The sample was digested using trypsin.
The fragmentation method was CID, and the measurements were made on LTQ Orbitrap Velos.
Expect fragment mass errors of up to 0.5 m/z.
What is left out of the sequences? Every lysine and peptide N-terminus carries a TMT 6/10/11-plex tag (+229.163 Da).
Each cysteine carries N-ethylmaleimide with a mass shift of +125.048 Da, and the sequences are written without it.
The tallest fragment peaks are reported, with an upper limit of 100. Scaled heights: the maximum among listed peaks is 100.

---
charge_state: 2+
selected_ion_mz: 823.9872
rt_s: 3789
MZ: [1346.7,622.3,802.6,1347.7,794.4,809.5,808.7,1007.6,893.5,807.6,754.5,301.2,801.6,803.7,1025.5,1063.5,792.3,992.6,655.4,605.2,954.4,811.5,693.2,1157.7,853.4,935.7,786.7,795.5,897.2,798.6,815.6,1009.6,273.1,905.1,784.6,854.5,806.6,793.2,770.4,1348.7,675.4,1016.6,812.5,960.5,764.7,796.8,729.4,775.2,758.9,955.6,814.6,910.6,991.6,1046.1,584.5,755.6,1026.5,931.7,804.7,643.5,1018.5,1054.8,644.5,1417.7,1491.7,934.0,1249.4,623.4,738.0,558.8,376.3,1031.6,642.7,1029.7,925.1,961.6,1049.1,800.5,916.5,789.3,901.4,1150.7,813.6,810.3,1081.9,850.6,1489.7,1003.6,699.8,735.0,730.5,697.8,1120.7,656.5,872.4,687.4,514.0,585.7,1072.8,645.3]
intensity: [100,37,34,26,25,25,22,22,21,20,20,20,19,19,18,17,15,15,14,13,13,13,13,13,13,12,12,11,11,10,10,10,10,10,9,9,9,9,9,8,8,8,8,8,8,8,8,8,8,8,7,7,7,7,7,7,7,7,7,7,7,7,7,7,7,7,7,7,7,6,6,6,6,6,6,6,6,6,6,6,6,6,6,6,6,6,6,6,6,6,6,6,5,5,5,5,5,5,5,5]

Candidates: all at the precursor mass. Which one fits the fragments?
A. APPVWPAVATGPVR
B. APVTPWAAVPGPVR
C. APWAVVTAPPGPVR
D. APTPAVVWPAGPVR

Answer: C
The matched b and y ions number 5 for A, 5 for B, 15 for C and 3 for D.

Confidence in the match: 99%
Peak annotations: 1346.7 -> y13 | 622.3 -> y6 | 1347.7 -> y13+i | 794.4 -> y8 | 1007.6 -> b8-18 | 893.5 -> y9 | 754.5 -> b5 | 301.2 -> b1 | 1025.5 -> b8 | 1063.5 -> y11 | 992.6 -> y10 | 655.4 -> b4 | 605.2 -> y6-17 | 954.4 -> b7 | 693.2 -> y7 | 853.4 -> b6 | 795.5 -> y8+i | 273.1 -> a1 | 955.6 -> b7+i | 584.5 -> b3 | 755.6 -> b5+i | 1026.5 -> b8+i | 623.4 -> y6+i | 656.5 -> b4+i